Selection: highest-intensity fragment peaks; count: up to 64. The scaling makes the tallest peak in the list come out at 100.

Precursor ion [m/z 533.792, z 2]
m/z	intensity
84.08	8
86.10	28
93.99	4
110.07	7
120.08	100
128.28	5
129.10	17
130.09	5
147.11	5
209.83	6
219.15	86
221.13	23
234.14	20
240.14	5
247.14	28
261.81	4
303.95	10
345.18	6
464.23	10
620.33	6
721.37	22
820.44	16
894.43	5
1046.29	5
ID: FVVTGVTESK, 99%
Modified residues: none
Monoisotopic mass: 1065.5706 Da
Cleavages seen: 6 of 9
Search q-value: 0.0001
Measured neutral mass: 1065.569 Da
Order not fixed by the main ion series: F1-V2, G5-V6, T7-E8
Peak labels: 84.08 = immonium K-NH3 | 120.08 = immonium F | 129.10 = y1-H2O | 130.09 = y1-NH3 | 147.11 = y1 | 219.15 = a2 | 234.14 = y2 | 247.14 = b2 | 345.18 = y3-H2O | 464.23 = y4 | 620.33 = y6 | 721.37 = y7 | 820.44 = y8

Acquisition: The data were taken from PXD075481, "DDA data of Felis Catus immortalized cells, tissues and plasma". This sample is of Felis catus origin. The sample: material: brain tissue; health: healthy. Enzyme: trypsin. The fragmentation method was HCD, and the measurements were made on Q Exactive HF.